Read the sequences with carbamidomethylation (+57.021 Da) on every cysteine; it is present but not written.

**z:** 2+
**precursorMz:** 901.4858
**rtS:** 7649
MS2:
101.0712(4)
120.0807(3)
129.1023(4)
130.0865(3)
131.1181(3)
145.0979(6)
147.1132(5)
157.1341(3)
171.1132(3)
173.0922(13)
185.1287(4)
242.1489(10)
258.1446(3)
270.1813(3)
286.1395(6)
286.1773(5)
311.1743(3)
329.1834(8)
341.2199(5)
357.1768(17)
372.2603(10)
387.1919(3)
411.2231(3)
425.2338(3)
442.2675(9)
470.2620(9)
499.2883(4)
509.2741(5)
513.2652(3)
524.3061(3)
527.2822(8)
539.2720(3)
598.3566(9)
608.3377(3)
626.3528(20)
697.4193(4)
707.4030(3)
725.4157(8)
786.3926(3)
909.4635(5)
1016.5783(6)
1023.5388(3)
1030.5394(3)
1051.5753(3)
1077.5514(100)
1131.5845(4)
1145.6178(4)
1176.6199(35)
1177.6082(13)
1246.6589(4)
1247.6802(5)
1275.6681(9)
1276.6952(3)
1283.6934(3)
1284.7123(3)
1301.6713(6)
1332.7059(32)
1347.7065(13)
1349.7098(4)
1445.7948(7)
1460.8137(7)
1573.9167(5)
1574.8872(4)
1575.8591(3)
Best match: N[Deamidated]GIALGVVPAGTMNLFAR
Est. probability: 90%
Chemical formula: C80H132N22O23S
Monoisotopic mass: 1800.9556 Da
Error: +0.8 ppm
Bonds covered: 8 of 17
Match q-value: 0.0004
Precursor neutral mass: 1800.957 Da
Stretches of unproven order: N1-I3, P9-A10, G11-T12, M13-R18
Fragment assignments: 120.08 = F immonium, 157.13 = int. IA-CO, 171.11 = int. GI, 185.13 = int. IA, 242.15 = int. GIA, 258.14 = a3+, 270.18 = int. LGV, 286.14 = b3+, 329.18 = a4+, 341.22 = int. ALGV, 357.18 = b4+, 442.27 = a5+, 470.26 = b5+, 499.29 = a6+, 509.27 = b6-H2O+, 527.28 = b6+, 539.27 = y10++, 598.36 = a7+, 608.34 = b7-H2O+, 626.35 = b7+, 697.42 = a8+, 707.40 = b8-H2O+, 725.42 = b8+, 909.46 = y8+, 1051.58 = b12+, 1077.55 = y10+, 1176.62 = y11+, 1332.71 = y13+, 1445.79 = y14+

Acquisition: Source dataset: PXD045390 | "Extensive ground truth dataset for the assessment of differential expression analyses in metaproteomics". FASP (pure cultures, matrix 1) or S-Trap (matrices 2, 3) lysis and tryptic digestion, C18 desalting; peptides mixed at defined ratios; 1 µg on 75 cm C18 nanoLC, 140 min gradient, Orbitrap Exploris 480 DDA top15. The sample was digested using trypsin. MS instrument: Orbitrap Exploris 480 | fragmentation: HCD.